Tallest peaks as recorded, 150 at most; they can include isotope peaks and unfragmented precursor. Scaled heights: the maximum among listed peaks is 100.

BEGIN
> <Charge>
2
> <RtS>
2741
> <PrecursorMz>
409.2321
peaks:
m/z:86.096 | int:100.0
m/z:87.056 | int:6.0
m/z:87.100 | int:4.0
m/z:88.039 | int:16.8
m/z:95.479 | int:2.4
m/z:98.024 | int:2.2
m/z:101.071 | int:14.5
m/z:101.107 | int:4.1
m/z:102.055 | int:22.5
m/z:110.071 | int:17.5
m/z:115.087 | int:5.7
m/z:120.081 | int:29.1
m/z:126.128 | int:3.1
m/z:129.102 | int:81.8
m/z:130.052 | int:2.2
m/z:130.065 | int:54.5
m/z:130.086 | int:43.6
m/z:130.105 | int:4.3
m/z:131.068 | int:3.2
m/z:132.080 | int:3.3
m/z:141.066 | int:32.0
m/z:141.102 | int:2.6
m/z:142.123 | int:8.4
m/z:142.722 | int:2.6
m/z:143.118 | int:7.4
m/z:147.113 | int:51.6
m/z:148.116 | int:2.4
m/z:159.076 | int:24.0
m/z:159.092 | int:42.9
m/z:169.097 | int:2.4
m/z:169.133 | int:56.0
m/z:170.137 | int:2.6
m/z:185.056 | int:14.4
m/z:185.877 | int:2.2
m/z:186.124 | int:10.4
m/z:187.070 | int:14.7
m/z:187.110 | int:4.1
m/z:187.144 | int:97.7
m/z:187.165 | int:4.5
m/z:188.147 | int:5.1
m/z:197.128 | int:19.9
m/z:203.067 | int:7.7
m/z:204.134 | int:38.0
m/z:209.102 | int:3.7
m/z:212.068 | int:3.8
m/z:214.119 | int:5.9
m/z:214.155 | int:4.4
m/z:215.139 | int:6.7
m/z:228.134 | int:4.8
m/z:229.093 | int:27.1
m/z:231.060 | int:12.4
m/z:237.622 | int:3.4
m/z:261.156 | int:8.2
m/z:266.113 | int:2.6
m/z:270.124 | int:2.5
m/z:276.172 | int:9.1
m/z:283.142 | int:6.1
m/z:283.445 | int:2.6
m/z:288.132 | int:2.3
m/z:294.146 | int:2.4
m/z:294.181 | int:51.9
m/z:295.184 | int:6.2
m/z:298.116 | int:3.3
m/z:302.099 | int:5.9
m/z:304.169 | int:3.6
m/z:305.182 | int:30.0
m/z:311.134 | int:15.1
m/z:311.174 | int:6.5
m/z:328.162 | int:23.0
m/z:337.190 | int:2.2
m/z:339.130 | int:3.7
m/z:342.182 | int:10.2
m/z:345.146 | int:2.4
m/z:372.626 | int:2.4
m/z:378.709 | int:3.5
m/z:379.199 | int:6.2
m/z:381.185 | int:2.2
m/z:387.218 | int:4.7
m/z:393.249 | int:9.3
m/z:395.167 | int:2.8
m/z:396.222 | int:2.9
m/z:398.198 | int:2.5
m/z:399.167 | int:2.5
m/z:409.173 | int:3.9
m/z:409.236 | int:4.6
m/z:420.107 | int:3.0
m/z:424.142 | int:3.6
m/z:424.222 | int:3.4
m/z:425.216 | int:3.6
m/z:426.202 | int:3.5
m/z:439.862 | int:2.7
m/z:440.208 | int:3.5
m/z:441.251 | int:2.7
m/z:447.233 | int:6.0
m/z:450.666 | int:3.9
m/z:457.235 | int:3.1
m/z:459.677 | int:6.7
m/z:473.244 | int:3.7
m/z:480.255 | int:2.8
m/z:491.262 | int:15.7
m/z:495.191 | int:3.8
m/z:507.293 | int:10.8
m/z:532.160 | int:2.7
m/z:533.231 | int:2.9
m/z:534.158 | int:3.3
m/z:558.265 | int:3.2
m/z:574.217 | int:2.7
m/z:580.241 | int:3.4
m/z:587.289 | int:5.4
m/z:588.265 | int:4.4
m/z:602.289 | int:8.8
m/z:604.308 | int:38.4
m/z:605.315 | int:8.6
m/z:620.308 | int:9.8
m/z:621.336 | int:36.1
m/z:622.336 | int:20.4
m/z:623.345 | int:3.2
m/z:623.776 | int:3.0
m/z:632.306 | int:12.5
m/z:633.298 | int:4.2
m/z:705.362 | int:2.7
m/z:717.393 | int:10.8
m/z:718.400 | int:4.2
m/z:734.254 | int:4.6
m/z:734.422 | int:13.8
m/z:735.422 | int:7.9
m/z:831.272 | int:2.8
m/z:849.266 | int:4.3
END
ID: T(-h2o)INNVFK
How sure: 90%
Lower-ranked matches: none close
Formula: C38H60N10O10 | Theoretical neutral mass: 816.4494 Da | Mass error: +0.3 ppm | Intensity explained: 44% | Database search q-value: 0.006 | Precursor neutral mass: 816.450 Da | Residues the ladder does not order: none
Fragment matches: 86.096: immonium L/I, 87.056: immonium N, 87.100: immonium L/I M+1, 101.107: immonium K, 120.081: immonium F, 129.102: y1-H2O, 130.086: y1-NH3, 147.113: y1, 148.116: y1 M+1, 169.133: a2, 170.137: a2 M+1, 197.128: b2, 276.172: y2-H2O, 294.146: b3-NH3, 294.181: y2, 295.184: y2 M+1, 311.174: b3, 328.162: internal-NNV, 393.249: y3, 425.216: b4, 507.293: y4, 604.308: y5-NH3, 605.315: y5-NH3 M+1, 621.336: y5, 622.336: y5 M+1, 717.393: y6-NH3, 718.400: y6-NH3 M+1, 734.422: y6, 735.422: y6 M+1

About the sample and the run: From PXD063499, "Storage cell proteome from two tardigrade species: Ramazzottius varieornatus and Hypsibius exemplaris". Organisms in this study: Ramazzottius varieornatus and Hypsibius exemplaris. Conditions of this sample: material: storage cells; treatment: starved 48 h. Proteins were subjected to digestion with trypsin. MS instrument: Orbitrap Exploris 480 | fragmentation: HCD.